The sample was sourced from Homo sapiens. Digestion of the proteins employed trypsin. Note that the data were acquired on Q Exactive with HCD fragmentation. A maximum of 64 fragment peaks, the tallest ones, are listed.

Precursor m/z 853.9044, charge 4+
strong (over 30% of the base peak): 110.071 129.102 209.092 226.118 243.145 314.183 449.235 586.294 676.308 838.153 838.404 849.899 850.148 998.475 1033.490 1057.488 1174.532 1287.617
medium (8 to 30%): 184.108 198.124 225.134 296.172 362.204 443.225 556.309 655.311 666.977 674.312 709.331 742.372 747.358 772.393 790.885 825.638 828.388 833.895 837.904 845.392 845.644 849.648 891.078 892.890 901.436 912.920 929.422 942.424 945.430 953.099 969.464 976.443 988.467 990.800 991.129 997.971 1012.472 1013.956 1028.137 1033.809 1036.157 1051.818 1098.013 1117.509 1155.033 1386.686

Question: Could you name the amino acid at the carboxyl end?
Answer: Lysine, K.

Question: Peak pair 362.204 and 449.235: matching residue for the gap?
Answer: The peaks are 87.031 apart, matching serine (S) with residue mass 87.032.

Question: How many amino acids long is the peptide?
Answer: 33 residues.

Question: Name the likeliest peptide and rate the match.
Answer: NKAELADSM[+15.9949]KNEAGIDEGHVIGESESVHSGASK - near certain

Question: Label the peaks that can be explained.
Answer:
ion	m/z
y12	1174.532
y1-18	129.102
y13	1287.617
b2-17	226.118
b2	243.145
parent-17(4+) M+1	849.899
imm H	110.071
b19(3+)	676.308
y20(2+) M+1	998.475
y31(3+)	1057.488
parent-17(4+) M+2	850.148
parent-64(4+) M+1	838.153
y5	449.235
parent-64(4+) M+2	838.404
y6	586.294
b3	314.183
y21(2+)	1033.490
y29(3+) M+1	991.129
y20(2+)	997.971
y10	988.467
y23(2+)	1155.033
b4	443.225
parent-17(4+)	849.648
y14	1386.686
y8	772.393
b20(3+)	709.331
y30(3+)	1033.809
y11	1117.509
b7	742.372
b5	556.309
y18(2+)	912.920
parent-64(4+)	837.904
y16(2+)	790.885
y9	901.436
b3-18	296.172
y26(3+)	891.078
y22(2+)	1098.013
y4	362.204
y28(3+)	953.099
b18(2+)	945.430
y29(3+)	990.800
b2-18	225.134
y19(2+)	969.464
b12(2+)	674.312
b9	976.443
b19(2+)	1013.956
y27(3+)	929.422

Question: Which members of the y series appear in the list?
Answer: y4, y5, y6, y8, y9, y10, y11, y12, y13, y14, y16, y18, y19, y20, y21, y22, y23, y26, y27, y28, y29, y30 and y31.

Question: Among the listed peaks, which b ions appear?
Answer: b2, b3, b4, b5, b7, b9, b12, b18, b19 and b20.

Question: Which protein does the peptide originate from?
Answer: Isoform 4 of Microtubule-associated protein 4 (MAP4, P27816-4), residues 136 to 168.

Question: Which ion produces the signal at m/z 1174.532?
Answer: m/z: 1174.532 | Ion: y12 | Description: the last 12 residues (GESESVHSGASK), charge 1+